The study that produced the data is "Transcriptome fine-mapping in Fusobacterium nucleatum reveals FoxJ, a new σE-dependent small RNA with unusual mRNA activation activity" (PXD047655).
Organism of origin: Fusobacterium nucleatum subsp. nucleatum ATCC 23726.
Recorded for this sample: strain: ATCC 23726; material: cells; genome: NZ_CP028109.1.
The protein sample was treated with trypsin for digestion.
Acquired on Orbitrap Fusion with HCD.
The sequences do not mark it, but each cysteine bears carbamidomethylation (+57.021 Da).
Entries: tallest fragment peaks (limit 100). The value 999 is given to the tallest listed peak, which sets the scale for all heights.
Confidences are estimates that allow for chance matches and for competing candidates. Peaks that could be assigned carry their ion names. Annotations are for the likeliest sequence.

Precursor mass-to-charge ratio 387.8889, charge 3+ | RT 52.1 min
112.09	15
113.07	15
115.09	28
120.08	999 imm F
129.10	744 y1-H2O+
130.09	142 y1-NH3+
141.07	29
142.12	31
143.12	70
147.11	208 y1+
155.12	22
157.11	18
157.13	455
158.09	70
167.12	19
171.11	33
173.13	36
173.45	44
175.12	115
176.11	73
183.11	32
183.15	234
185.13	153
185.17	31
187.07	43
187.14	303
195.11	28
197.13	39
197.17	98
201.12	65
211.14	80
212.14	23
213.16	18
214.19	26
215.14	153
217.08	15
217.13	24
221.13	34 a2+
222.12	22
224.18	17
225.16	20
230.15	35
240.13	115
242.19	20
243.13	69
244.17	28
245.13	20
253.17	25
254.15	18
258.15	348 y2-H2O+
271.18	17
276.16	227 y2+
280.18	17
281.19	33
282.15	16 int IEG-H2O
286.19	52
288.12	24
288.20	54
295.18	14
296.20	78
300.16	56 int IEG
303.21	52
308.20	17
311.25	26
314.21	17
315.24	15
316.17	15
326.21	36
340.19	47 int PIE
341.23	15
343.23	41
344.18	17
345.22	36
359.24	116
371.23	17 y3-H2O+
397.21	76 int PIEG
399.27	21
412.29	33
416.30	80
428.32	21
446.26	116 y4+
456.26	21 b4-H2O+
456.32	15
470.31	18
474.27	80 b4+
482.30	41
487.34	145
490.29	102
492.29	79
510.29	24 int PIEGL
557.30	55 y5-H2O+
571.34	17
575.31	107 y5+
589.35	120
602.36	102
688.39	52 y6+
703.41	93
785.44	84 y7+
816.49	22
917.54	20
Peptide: FTKPIEGLEK
Posterior probability: 99%
Modifications: none
Chemical formula: C54H88N12O16
Calculated monoisotopic mass: 1160.6441 Da
Precursor error: +0.6 ppm
Cleavages seen: 6 of 9
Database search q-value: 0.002
Organism: Fusobacterium nucleatum
Order not shown by the fragments: F1-K3, G7-L8
Another precursor seems to contribute: KITLTDAIRK (3+, m/z 386.91): b2+ = 242.19; y2+ = 303.21; b3+ = 343.23; y3+ = 416.30; b4+ = 456.32; y4+ = 487.34; y5+ = 602.36; y6+ = 703.41; y7+ = 816.49; y8+ = 917.54